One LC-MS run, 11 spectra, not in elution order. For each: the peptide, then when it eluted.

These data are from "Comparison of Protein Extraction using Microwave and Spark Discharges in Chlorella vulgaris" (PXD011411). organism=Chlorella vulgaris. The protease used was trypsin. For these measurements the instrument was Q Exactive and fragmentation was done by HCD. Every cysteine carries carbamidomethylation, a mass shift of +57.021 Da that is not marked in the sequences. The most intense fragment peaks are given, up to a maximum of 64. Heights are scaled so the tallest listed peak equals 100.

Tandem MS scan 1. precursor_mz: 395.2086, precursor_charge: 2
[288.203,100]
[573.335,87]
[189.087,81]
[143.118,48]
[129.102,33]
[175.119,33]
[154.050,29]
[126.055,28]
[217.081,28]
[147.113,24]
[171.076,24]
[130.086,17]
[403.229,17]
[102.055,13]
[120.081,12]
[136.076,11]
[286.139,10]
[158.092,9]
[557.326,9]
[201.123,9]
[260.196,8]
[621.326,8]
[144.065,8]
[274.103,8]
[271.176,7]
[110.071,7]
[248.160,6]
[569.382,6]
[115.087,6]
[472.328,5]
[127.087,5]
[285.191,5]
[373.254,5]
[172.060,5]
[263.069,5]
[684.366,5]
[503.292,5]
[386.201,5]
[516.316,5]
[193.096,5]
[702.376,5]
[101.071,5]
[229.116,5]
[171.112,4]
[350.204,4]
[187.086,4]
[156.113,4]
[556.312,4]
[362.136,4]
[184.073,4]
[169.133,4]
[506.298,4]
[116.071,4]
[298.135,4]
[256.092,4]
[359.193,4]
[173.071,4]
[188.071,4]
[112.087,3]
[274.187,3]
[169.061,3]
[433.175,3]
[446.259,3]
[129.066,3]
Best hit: SEGLDLR, 0.99
Peaks accounted for:
imm E: 102.055
imm R-17: 112.087
int(GL-28): 143.118
y1-17: 158.092
int(GL): 171.112
y1: 175.119
a2: 189.087
int(LD-28): 201.123
b2: 217.081
int(LD): 229.116
b3-18: 256.092
y2-17: 271.176
b3: 274.103
int(GLD): 286.139
y2: 288.203
parent-18^2: 386.201
y3: 403.229
y4: 516.316
y5-17: 556.312
y5: 573.335
y6-18: 684.366
y6: 702.376
RT: 38.6 min

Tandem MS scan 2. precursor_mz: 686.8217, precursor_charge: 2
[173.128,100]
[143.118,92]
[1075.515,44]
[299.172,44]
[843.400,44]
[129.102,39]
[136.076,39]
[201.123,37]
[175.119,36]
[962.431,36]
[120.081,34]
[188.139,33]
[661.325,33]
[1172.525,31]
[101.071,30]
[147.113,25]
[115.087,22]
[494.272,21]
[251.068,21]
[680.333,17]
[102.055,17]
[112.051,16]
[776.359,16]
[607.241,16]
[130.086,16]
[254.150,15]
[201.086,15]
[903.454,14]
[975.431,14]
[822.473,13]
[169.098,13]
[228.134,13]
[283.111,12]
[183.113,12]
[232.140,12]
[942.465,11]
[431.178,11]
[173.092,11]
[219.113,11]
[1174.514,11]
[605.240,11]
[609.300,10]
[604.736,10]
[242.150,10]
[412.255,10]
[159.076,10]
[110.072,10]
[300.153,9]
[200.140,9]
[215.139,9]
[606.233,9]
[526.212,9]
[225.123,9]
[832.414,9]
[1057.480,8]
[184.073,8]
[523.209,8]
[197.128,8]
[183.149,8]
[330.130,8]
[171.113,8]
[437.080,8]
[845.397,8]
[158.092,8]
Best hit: TVDDVYADYVGR, 0.99
Peaks accounted for:
imm Y: 136.076
y1-17: 158.092
a2: 173.128
y1: 175.119
b2-18: 183.113
b2: 201.123
y2: 232.140
int(VDD): 330.130
b4: 431.178
y4: 494.272
y5: 609.300
y6: 680.333
y7: 843.400
y8: 942.465
y10: 1172.525
RT: 81.9 min

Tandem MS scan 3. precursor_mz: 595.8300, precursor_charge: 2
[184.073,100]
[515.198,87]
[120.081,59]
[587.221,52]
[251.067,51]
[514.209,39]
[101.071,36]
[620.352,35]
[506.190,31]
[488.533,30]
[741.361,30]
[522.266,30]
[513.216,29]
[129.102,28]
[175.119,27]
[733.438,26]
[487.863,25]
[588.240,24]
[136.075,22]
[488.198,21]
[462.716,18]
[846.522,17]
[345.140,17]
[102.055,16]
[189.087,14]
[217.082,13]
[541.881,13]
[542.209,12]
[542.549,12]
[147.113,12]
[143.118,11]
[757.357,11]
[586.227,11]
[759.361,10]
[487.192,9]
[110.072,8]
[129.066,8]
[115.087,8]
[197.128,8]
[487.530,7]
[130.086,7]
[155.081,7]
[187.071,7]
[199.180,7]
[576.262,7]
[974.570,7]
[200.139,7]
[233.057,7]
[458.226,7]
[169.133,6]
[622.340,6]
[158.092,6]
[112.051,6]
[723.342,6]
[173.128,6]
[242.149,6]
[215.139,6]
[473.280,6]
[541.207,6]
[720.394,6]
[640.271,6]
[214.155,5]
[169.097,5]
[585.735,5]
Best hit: SEQLLGQFLR, 0.99
Peaks accounted for:
imm Q: 101.071
imm E: 102.055
imm F: 120.081
y1-17: 158.092
y1: 175.119
a2: 189.087
b2: 217.082
b3: 345.140
b4: 458.226
y5: 620.352
y6: 733.438
y7: 846.522
y8: 974.570
RT: 101.7 min

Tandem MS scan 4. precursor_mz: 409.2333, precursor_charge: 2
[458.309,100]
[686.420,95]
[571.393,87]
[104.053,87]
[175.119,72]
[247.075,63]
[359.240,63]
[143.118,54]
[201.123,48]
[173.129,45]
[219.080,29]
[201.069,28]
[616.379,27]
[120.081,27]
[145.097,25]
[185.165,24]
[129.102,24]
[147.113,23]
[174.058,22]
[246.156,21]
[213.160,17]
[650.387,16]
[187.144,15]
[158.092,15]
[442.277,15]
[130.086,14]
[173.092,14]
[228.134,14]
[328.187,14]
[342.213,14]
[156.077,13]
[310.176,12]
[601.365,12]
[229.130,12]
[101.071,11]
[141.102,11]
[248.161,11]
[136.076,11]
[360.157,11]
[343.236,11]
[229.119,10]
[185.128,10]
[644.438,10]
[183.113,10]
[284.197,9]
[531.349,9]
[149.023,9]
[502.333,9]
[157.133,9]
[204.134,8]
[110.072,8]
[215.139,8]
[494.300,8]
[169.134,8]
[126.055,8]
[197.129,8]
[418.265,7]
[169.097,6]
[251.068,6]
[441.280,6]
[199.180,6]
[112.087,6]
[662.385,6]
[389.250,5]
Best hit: MDIVIAR, 0.99
Peaks accounted for:
imm M: 104.053
imm R-17: 112.087
int(IA-28): 157.133
y1-17: 158.092
y1: 175.119
int(IA): 185.128
int(IV-28): 185.165
int(DI-28): 201.123
int(IV): 213.160
a2: 219.080
int(DI): 229.119
y2-17: 229.130
y2: 246.156
b2: 247.075
int(VIA): 284.197
int(DIV): 328.187
y3-17: 342.213
y3: 359.240
b3: 360.157
y4-17: 441.280
y4: 458.309
y5: 571.393
y6: 686.420
RT: 60.8 min

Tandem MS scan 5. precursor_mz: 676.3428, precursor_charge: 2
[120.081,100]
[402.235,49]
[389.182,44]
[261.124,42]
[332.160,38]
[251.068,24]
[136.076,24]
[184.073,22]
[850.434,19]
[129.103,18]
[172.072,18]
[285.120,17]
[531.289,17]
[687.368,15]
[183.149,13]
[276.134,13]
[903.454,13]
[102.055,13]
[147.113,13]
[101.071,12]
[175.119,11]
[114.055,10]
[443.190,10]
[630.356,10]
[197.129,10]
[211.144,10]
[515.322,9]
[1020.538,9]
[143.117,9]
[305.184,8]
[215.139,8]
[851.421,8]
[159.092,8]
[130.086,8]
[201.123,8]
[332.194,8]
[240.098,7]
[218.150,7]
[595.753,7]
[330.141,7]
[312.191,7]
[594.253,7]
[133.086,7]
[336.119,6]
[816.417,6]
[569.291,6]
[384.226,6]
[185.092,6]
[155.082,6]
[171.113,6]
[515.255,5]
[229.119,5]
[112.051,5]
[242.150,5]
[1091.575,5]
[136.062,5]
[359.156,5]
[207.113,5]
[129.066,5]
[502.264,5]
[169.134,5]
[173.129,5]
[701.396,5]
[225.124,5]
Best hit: (ac)-AFAGLYGDLPSAK, 0.90
Peaks accounted for:
int(AG-28): 101.071
b1: 114.055
imm F: 120.081
int(AG): 129.066
y1-18: 129.103
y1-17: 130.086
imm Y: 136.076
int(GL-28): 143.117
y1: 147.113
int(GL): 171.113
int(LP-28): 183.149
int(PS): 185.092
y2-17: 201.123
int(LP): 211.144
y2: 218.150
int(DL): 229.119
int(AGL): 242.150
b2: 261.124
int(FAG): 276.134
y3: 305.184
b3: 332.160
int(YGD): 336.119
y4-18: 384.226
b4: 389.182
y4: 402.235
b5: 502.264
y5: 515.322
y7: 687.368
y8: 850.434
y10: 1020.538
y11: 1091.575
RT: 125.2 min

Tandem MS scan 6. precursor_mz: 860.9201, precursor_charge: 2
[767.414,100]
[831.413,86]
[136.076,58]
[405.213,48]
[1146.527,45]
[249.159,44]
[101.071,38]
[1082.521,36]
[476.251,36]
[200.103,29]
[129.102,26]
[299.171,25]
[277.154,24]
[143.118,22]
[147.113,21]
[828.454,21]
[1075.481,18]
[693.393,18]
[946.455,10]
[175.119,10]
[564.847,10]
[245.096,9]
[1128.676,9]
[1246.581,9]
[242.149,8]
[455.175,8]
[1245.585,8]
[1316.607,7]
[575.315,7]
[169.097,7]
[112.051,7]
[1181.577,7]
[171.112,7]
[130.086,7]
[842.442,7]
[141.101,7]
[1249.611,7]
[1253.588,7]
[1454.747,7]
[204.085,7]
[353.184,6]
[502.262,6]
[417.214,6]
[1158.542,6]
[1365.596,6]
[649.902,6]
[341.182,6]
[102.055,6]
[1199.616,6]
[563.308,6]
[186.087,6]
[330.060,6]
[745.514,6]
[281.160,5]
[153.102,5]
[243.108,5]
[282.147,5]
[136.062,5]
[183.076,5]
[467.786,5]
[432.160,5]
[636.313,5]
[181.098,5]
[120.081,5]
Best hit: YIQAVAEDPGNVM(ox)AAR, 0.99
Peaks accounted for:
imm Q: 101.071
imm E: 102.055
imm Y: 136.076
int(AV-28): 143.118
int(AV): 171.112
y1: 175.119
int(QA): 200.103
int(IQ): 242.149
a2: 249.159
b2: 277.154
int(QAV): 299.171
b3: 405.213
b4: 476.251
b5: 575.315
y8-64: 767.414
y8: 831.413
y10: 1075.481
y11-64: 1082.521
y11: 1146.527
b11: 1158.542
y12: 1245.585
y12 M+1: 1246.581
RT: 59.3 min

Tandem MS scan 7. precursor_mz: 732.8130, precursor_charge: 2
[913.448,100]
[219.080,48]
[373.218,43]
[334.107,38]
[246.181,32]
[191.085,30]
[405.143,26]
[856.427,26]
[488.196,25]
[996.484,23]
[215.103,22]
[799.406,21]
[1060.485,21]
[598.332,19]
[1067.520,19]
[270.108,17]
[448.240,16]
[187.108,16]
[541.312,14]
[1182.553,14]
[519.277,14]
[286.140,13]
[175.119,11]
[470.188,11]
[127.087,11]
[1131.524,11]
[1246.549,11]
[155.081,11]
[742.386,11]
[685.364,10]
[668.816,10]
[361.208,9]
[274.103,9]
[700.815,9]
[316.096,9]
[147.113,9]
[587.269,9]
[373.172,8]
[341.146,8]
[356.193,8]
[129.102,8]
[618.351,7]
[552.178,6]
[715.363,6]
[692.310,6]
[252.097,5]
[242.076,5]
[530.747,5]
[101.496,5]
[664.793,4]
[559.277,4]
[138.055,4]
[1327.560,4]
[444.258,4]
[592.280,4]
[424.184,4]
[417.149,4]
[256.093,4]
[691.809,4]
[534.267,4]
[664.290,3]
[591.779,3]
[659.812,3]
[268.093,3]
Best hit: M(ox)ADAM(ox)GGGGSGPAPTR, 0.99
Peaks accounted for:
b2-64: 155.081
y1: 175.119
a2: 191.085
b2: 219.080
b3-64: 270.108
b3-18: 316.096
b3: 334.107
b4-64: 341.146
y3-17: 356.193
y3: 373.218
b4: 405.143
y4: 444.258
y12^2: 530.747
y5: 541.312
b5: 552.178
y6: 598.332
y7: 685.364
parent-64^2: 700.815
y8: 742.386
y9: 799.406
y10: 856.427
y11: 913.448
y12-64: 996.484
y12: 1060.485
y13-64: 1067.520
y13: 1131.524
y14-64: 1182.553
y14: 1246.549
RT: 14.5 min

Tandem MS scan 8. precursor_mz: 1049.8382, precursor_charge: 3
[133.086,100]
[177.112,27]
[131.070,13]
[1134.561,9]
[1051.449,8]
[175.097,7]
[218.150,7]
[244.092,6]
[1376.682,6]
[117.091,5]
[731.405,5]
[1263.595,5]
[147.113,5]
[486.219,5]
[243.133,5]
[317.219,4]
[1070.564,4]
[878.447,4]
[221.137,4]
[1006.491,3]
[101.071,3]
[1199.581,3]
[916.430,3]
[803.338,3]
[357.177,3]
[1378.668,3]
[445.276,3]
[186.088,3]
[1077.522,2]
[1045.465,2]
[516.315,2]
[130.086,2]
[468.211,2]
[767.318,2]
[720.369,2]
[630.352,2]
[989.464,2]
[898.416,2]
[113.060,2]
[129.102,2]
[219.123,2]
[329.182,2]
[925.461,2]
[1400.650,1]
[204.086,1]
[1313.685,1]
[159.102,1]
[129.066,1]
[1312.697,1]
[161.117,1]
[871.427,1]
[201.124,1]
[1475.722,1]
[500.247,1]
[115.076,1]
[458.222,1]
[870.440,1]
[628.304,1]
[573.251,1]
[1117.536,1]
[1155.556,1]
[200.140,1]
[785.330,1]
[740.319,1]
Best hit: GADLESTELEGANLSNAVLEGAQM(ox)TNAQVAK, 0.99
Peaks accounted for:
a2: 101.071
b2: 129.066
y1-18: 129.102
y1-17: 130.086
y1: 147.113
y2-18: 200.140
y2-17: 201.124
y2: 218.150
b3: 244.092
y3: 317.219
a4: 329.182
b4: 357.177
y4: 445.276
a5: 458.222
b5-18: 468.211
b5: 486.219
y5: 516.315
b6: 573.251
y6: 630.352
y7: 731.405
b8-18: 785.330
b8: 803.338
y8: 878.447
b9-18: 898.416
b9: 916.430
y9-17: 989.464
y9: 1006.491
b10: 1045.465
y11-64: 1070.564
y10: 1077.522
y11-17: 1117.536
y11: 1134.561
y12: 1263.595
y13: 1376.682
b14: 1400.650
RT: 125.4 min

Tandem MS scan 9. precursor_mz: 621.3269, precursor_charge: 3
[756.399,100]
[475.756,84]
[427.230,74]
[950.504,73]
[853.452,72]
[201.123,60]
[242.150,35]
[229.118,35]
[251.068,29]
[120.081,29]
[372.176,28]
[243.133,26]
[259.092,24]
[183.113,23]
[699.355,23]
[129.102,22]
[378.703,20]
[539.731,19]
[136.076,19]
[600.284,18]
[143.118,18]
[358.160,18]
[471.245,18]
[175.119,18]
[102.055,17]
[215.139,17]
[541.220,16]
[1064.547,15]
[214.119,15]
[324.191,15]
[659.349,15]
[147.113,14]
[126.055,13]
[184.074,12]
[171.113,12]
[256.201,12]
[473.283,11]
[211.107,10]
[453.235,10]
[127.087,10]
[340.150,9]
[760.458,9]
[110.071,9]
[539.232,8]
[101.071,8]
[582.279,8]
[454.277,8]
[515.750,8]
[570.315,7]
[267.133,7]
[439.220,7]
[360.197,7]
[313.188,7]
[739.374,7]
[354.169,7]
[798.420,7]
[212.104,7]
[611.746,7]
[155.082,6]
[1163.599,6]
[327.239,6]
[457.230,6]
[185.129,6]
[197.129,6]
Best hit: EVLEEVVNPPPGELGQR, 0.99
Peaks accounted for:
imm Q: 101.071
a1: 102.055
int(PG-28): 127.087
int(LG-28): 143.118
int(PG): 155.082
int(LG): 171.113
y1: 175.119
a2: 201.123
b2-18: 211.107
int(NP): 212.104
int(VN): 214.119
int(LE-28): 215.139
b2: 229.118
int(LE): 243.133
int(EE): 259.092
int(VVN): 313.188
b3-18: 324.191
int(EEV-18): 340.150
int(EEV): 358.160
y3: 360.197
int(LEE): 372.176
y7^2: 378.703
y8^2: 427.230
b4-18: 453.235
int(EEVV): 457.230
b4: 471.245
y4: 473.283
y9^2: 475.756
b5-18: 582.279
b5: 600.284
y6: 659.349
b6: 699.355
y7-17: 739.374
y7: 756.399
b7: 798.420
y8: 853.452
y9: 950.504
y10: 1064.547
RT: 92.5 min

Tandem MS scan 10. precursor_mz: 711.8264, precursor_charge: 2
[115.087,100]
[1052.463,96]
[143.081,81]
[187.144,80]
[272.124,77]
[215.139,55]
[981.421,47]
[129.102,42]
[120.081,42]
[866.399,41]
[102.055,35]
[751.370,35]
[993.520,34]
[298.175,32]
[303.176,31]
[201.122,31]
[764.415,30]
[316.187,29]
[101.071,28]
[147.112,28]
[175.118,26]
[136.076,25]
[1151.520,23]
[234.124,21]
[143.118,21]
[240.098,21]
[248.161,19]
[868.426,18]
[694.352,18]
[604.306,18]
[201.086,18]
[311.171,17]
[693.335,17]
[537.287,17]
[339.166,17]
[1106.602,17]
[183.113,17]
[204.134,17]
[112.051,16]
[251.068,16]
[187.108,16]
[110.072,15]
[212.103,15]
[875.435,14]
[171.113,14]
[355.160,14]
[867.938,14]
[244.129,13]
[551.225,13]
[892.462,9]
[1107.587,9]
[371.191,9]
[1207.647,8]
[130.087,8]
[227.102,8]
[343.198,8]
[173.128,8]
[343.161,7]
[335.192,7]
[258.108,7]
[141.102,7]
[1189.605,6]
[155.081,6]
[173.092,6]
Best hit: AAEVADDFTAEQR, 0.99
Peaks accounted for:
imm Q: 101.071
imm E: 102.055
a2: 115.087
imm F: 120.081
b2: 143.081
int(VA-28): 143.118
int(TA-18): 155.081
int(VA): 171.113
int(TA): 173.092
y1: 175.118
int(AE): 201.086
int(EQ-18): 240.098
a3: 244.129
int(EQ): 258.108
b3: 272.124
y2: 303.176
a4: 343.198
b4: 371.191
y5: 604.306
y6: 751.370
y7: 866.399
y8: 981.421
y9: 1052.463
y10: 1151.520
RT: 54.4 min

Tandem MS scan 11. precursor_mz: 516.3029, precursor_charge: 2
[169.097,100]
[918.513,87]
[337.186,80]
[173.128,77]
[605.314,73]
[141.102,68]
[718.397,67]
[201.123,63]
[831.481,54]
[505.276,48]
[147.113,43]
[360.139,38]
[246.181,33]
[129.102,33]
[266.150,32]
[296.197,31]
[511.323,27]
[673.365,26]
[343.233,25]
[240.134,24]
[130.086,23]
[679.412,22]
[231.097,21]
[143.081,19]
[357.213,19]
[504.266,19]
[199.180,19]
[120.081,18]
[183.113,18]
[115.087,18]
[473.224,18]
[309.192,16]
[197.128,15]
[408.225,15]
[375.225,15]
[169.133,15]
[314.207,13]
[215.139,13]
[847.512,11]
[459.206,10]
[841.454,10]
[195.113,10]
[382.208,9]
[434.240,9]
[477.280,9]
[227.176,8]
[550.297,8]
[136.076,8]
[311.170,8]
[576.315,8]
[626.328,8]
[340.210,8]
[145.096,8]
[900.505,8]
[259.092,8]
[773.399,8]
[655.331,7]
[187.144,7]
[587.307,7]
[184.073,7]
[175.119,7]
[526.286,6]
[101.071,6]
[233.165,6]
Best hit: ISLLTEEVK, 0.99
Peaks accounted for:
y1-18: 129.102
y1-17: 130.086
y1: 147.113
a2: 173.128
b2-18: 183.113
int(LT-28): 187.144
int(LT-18): 197.128
int(LL-28): 199.180
b2: 201.123
int(LT): 215.139
int(LL): 227.176
int(TE): 231.097
y2: 246.181
int(EE): 259.092
b3-18: 296.197
b3: 314.207
y3-18: 357.213
int(TEE): 360.139
y3: 375.225
int(TEEV): 459.206
int(LTEE): 473.224
y4: 504.266
y5-18: 587.307
y5: 605.314
y6: 718.397
y7: 831.481
y8-18: 900.505
y8: 918.513
RT: 71.6 min